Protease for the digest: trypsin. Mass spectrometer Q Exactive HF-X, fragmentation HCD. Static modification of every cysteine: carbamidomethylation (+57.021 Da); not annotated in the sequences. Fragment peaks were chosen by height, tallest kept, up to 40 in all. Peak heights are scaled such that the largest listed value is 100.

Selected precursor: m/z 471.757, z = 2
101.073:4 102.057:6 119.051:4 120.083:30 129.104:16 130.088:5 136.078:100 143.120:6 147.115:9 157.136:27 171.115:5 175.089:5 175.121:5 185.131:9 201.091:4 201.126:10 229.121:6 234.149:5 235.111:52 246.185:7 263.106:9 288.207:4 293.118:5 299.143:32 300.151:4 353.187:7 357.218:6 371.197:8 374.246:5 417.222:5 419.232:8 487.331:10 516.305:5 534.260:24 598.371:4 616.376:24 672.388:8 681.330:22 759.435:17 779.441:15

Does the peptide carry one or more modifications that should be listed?
No, there is none to report.

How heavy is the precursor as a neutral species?
The neutral mass is 941.499 Da, from (m/z − 1.00728) × 2.

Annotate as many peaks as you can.
147.115 -> y1 +K | 246.185 -> y2 +V | 374.246 -> y3 +Q | 487.331 -> y4 +I | 616.376 -> y5 +E | 779.441 -> y6 +Y | 129.104 -> y1-H2O | 130.088 -> y1-NH3 | 357.218 -> y3-NH3 | 598.371 -> y5-H2O | 299.143 -> a2 | 353.187 -> internal-EIQ-H2O | 371.197 -> internal-EIQ | 534.260 -> internal-YEIQ | 101.073 -> immonium Q | 102.057 -> immonium E | 136.078 -> immonium Y

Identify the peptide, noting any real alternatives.
YYEIQVK, confident

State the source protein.
PspA/IM30 family protein (CNY62_08610, A0A1D2LEC2, Brochothrix thermosphacta), residues 141 to 147; the same sequence is also encoded elsewhere (other genes: 1).

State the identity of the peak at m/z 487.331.
m/z 487.331: y4, the last 4 residues (IQVK), charge 1+.

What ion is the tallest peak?
m/z 136.078 = immonium Y; the immonium ion of tyrosine.

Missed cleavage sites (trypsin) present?
There are none.